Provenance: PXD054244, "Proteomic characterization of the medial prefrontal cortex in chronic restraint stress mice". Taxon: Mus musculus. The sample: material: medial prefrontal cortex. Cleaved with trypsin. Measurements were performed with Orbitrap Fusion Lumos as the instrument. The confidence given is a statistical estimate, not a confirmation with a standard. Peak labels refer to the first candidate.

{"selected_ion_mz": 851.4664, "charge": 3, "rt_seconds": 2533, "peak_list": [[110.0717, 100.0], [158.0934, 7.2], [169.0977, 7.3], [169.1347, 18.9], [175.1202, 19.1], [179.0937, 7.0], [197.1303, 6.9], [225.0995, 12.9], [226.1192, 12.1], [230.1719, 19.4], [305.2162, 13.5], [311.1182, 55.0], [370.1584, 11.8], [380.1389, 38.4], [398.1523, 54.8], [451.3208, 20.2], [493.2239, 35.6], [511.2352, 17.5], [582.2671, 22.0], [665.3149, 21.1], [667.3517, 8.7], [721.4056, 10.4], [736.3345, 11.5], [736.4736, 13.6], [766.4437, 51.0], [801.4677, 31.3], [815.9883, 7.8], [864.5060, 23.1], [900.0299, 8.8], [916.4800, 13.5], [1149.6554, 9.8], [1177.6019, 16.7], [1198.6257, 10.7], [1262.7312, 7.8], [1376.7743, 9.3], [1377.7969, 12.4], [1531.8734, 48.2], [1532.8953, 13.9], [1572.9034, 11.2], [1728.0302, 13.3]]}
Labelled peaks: {"110.0717": "imm H", "169.0977": "internal-AP", "169.1347": "internal-PV-CO", "197.1303": "internal-PV", "225.0995": "internal-HS", "305.2162": "cleaved tag", "311.1182": "b2", "370.1584": "a3", "380.1389": "b3-H2O", "398.1523": "b3", "451.3208": "y1", "493.2239": "b4-H2O", "511.2352": "b4", "582.2671": "b5", "665.3149": "b6-H2O", "736.3345": "b7-H2O", "736.4736": "y3", "766.4437": "y11++", "815.9883": "y12++", "864.5060": "y13++", "900.0299": "y14++", "1149.6554": "y7", "1262.7312": "y8", "1531.8734": "y11", "1728.0302": "y13"}
Sequences that fit:
1. (ac)-MHSLATAAPVPTALAQVDREK(tmtpro) | secure, 99%
Chemical formula: C105[13C]7H187N29[15N]2O34S | Explained intensity: 76%